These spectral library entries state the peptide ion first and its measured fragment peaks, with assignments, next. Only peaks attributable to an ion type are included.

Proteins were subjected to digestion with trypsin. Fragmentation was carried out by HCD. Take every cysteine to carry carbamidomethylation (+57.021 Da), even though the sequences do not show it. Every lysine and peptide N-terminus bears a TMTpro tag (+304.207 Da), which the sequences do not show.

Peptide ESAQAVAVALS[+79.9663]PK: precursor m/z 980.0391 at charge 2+
(305.213 798) cleaved tag|(434.255 1532) b(1)|(451.317 887) y(1)|(521.286 848) b(2)
(548.370 7300) y(2)|(564.328 299) a(3)|(592.323 1274) b(3)|(617.391 1633) y(3)-H3PO4
(692.386 389) a(4)|(720.381 2649) b(4)|(730.474 2249) y(4)-H3PO4|(763.422 382) a(5)
(791.417 3862) b(5)|(801.511 2157) y(5)-H3PO4|(862.490 398) a(6)|(890.485 4407) b(6)
(900.578 1311) y(6)-H3PO4|(931.050 10000) p-H3PO4²⁺|(961.522 4402) b(7)|(971.615 2100) y(7)-H3PO4
(1032.595 323) a(8)|(1060.590 4124) b(8)|(1070.682 826) y(8)-H3PO4|(1131.626 2632) b(9)
(1141.719 745) y(9)-H3PO4|(1244.709 633) b(10)|(1313.730 1519) b(11)-H3PO4|(1427.843 392) y(12)-H3PO4
Match confidence: 99%